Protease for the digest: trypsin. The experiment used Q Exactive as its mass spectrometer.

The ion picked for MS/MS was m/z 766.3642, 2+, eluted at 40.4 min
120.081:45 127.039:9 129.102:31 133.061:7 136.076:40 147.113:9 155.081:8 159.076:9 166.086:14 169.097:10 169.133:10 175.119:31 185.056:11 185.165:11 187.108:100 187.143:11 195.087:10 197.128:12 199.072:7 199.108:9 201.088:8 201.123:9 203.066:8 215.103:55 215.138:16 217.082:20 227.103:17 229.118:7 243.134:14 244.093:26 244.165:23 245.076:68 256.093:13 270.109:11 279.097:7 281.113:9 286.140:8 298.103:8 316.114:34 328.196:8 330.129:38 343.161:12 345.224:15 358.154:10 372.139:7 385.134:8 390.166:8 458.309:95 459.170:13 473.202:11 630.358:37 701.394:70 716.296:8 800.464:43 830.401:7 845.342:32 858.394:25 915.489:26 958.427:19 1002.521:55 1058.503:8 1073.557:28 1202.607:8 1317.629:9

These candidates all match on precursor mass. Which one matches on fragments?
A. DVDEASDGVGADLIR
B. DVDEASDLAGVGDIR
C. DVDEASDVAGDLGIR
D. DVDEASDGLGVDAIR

Final answer: C, DVDEASDVAGDLGIR. The b and y ion matches total 10 for A, 11 for B, 14 for C and 11 for D.

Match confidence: 99%
Explained peaks: 175.119 [y1], 345.224 [y3], 458.309 [y4], 630.358 [y6], 701.394 [y7], 800.464 [y8], 915.489 [y9], 1002.521 [y10], 1073.557 [y11], 1202.607 [y12], 1317.629 [y13], 215.103 [b2], 330.129 [b3], 459.170 [b4], 328.196 [y3-NH3], 187.108 [a2], 159.076 [int. AS], 185.056 [int. SD-H2O], 201.088 [int. EA], 201.123 [int. DL-CO], 203.066 [int. SD], 217.082 [int. DE-CO], 229.118 [int. DL], 244.093 [int. AGD], 245.076 [int. DE], 286.140 [int. DVA], 298.103 [int. DEA-H2O], 316.114 [int. DEA], 343.161 [int. DVAG]